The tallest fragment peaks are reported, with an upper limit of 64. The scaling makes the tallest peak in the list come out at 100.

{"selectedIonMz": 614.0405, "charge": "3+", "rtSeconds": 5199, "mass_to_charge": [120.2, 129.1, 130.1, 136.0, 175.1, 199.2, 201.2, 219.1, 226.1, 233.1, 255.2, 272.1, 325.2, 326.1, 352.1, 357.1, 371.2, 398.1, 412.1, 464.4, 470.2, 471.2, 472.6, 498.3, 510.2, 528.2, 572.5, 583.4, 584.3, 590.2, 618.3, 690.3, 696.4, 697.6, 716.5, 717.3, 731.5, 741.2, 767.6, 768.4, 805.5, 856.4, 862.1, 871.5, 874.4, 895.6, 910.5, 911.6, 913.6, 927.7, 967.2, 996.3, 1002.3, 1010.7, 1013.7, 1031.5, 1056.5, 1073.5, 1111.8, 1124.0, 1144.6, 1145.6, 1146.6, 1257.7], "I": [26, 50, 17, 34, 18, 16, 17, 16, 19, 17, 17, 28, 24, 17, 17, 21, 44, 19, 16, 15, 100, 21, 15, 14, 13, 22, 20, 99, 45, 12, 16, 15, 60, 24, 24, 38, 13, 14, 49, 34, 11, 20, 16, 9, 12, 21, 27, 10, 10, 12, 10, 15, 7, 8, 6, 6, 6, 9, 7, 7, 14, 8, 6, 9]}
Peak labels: immonium F (120.2) | y1+ (175.1) | a2+ (233.1) | y2-NH3+ (255.2) | y2+ (272.1) | y3+ (371.2) | b9-H2O++ (464.4) | y4+ (470.2) | y4+ 13C (471.2) | b10-H2O++ (528.2) | y5+ (583.4) | y5+ 13C (584.3) | y6+ (696.4) | y6+ 13C (697.6) | y7+ (767.6) | y8+ (895.6) | b10-NH3+ (1056.5) | b10+ (1073.5) | b11+ (1144.6) | b11+ 13C (1145.6) | b12+ (1257.7)
Call: LFKDILGGTQALLVVPR, very high
Mods: none | Elemental formula: C86H146N22O22 | Error: +0.8 ppm | Share of listed intensity explained: 48% | Backbone bonds with an ion: 8 of 16 | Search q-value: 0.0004 | From protein: Nucleoporin NUP188 (nup188.S, A0A1L8F1N1) | Neutral mass: 1839.100 Da | Order not shown by the fragments: L1-T9

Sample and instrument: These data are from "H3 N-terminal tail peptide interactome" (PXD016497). Taxon: Xenopus laevis. Recorded for this sample: material: egg extract; extract: biotinylated H3.3 N-terminal tail peptide pull-down, streptavidin beads. Digested with trypsin. Acquisition details: instrument Orbitrap Fusion, fragmentation HCD. Fragment tolerance: 0.5 m/z.